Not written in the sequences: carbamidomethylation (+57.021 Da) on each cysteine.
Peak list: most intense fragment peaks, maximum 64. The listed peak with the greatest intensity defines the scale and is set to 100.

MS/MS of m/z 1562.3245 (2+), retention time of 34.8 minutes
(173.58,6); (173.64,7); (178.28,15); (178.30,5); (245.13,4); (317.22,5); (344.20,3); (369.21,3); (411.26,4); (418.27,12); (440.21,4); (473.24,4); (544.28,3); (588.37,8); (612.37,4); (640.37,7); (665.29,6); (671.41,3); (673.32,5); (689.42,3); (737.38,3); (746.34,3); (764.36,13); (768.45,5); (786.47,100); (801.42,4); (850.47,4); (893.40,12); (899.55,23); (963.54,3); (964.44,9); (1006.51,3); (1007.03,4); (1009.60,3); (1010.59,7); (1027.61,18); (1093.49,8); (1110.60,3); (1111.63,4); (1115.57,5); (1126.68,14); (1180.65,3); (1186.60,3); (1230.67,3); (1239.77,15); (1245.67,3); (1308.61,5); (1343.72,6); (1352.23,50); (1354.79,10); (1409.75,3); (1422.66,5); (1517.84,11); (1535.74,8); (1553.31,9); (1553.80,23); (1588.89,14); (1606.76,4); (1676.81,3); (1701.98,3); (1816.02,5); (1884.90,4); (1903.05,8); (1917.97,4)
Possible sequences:
  AFSDPFVEAEKSNLAYDIVQLPTGLTGIK [0.99]
Mods: none
Theoretical neutral mass: 3122.6176 Da
Bonds covered: 22 of 28
Protein match: Heat shock 70 kDa protein 4 (Hspa4, Q61316)
Residues: 74-102
Observed mass: 3122.634 Da
Fragment matches: int(PF) = 245.13 | y3 = 317.22 | int(PFV) = 344.20 | int(LPTG) = 369.21 | y4 = 418.27 | int(PFVE) = 473.24 | int(PFVEA) = 544.28 | y6 = 588.37 | b6 = 665.29 | y7-H2O = 671.41 | int(PFVEAE) = 673.32 | y7 = 689.42 | b7-H2O = 746.34 | b7 = 764.36 | y8-H2O = 768.45 | y8 = 786.47 | b8 = 893.40 | y9 = 899.55 | b9 = 964.44 | y10-H2O = 1009.60 | y10-NH3 = 1010.59 | y10 = 1027.61 | b10 = 1093.49 | y11 = 1126.68 | y22²⁺ = 1180.65 | y12 = 1239.77 | b12 = 1308.61 | y25-NH3²⁺ = 1343.72 | y25²⁺ = 1352.23 | y13 = 1354.79 | y26²⁺ = 1409.75 | b13 = 1422.66 | y14 = 1517.84 | b14 = 1535.74 | prec-H2O²⁺ = 1553.31 | prec-NH3²⁺ = 1553.80 | y15 = 1588.89 | b15 = 1606.76 | y16 = 1701.98 | y17 = 1816.02 | y18 = 1903.05

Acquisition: The sample analysed here came from Mus musculus. Sample details: material: chromatoid body from testis; genotype: Smg6 germ-cell conditional knockout (Ngn3-Cre); extract: DDX4 immunoprecipitation (chromatoid body isolation). Enzyme: trypsin. Fragmentation: HCD; instrument: LTQ Orbitrap Elite.